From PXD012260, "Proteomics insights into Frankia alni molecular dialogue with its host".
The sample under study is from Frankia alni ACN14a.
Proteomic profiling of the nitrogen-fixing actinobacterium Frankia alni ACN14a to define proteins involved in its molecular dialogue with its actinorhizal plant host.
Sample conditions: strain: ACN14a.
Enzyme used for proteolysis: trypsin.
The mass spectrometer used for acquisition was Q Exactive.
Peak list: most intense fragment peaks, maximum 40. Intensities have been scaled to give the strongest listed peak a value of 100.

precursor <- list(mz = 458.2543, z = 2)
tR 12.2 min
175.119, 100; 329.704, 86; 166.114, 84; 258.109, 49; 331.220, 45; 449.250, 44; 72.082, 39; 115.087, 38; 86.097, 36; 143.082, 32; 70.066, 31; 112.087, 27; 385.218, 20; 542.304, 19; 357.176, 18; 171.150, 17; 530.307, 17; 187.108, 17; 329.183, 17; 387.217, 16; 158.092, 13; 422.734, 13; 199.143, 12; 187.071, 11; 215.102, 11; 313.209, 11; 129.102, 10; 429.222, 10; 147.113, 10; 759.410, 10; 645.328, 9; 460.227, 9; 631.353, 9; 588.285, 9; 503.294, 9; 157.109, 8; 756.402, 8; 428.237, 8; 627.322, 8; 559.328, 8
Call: AADVIDRR
Certainty: confident
Next best: none
Elemental formula: C37H66N14O13; Calculated mass: 914.4934 Da; Precursor error: +0.7 ppm; Intensity explained: 72%; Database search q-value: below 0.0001; Source protein: NADH-quinone oxidoreductase subunit I (nuoI, Q0RRW0); Protein's organism: Frankia alni; Measured neutral mass: 914.494 Da; Order taken from the database: I5-D6
Assignments:
175.119, 100 <y1>; 329.704, 86 <y5++>; 166.114, 84 <unassigned>; 258.109, 49 <b3>; 331.220, 45 <y2>; 449.250, 44 <precursor-H2O++>; 72.082, 39 <V immonium>; 115.087, 38 <a2>; 86.097, 36 <L/I immonium>; 143.082, 32 <b2>; 70.066, 31 <unassigned>; 112.087, 27 <R-NH3 immonium>; 385.218, 20 <unassigned>; 542.304, 19 <y4-NH3>; 357.176, 18 <b4>; 171.150, 17 <unassigned>; 530.307, 17 <unassigned>; 187.108, 17 <int DV-CO>; 329.183, 17 <a4>; 387.217, 16 <y6++>; 158.092, 13 <y1-NH3>; 422.734, 13 <y7++>; 199.143, 12 <unassigned>; 187.071, 11 <int AD>; 215.102, 11 <int DV>; 313.209, 11 <y2-H2O>; 129.102, 10 <unassigned>; 429.222, 10 <y3-NH3>; 147.113, 10 <unassigned>; 759.410, 10 <unassigned>; 645.328, 9 <unassigned>; 460.227, 9 <unassigned>; 631.353, 9 <unassigned>; 588.285, 9 <unassigned>; 503.294, 9 <unassigned>; 157.109, 8 <y1-H2O>; 756.402, 8 <y6-NH3>; 428.237, 8 <y3-H2O>; 627.322, 8 <unassigned>; 559.328, 8 <y4>
Looks chimeric with: RIDNQLR [z=2] - 385.22: b3, 530.31: y4, 627.32: b5, 645.33: y5